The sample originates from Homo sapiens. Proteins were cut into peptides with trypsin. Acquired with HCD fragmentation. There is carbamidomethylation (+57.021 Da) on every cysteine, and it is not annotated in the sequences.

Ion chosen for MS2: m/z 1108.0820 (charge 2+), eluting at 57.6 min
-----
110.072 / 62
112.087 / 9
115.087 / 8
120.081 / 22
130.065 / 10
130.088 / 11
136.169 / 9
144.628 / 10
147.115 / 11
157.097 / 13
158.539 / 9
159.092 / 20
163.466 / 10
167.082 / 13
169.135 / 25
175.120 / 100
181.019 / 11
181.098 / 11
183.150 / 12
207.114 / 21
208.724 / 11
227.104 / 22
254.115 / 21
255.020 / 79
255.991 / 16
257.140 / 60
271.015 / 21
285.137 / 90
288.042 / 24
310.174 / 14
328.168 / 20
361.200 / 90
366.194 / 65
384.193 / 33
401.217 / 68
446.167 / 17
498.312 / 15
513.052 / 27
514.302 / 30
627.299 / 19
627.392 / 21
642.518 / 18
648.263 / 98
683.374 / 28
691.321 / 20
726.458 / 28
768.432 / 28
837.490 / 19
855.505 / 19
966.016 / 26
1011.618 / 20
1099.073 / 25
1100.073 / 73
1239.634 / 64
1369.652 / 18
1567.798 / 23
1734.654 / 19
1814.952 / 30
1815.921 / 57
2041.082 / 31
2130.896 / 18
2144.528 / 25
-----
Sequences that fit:
* HFVGWVWYEREVILPER (0.99)
PTMs: none
Molecular formula: C107H151N27O25
Monoisotopic mass: 2214.1374 Da
Explained intensity: 43%
Backbone bonds with an ion: 9 of 16
Organism: Homo sapiens
Observed mass: 2214.149 Da
Assigned peaks:
m/z 110.072: imm(H)
m/z 112.087: imm(R-NH3)
m/z 120.081: imm(F)
m/z 159.092: imm(W)
m/z 175.120: y1
m/z 257.140: a2
m/z 285.137: b2
m/z 366.194: b3-H2O
m/z 384.193: y3-NH3
m/z 401.217: y3
m/z 514.302: y4
m/z 627.299: b5
m/z 627.392: y5
m/z 726.458: y6
m/z 837.490: y7-H2O
m/z 855.505: y7
m/z 966.016: y15++
m/z 1011.618: y8
m/z 1099.073: prec-H2O++
m/z 1814.952: b14
m/z 2041.082: b16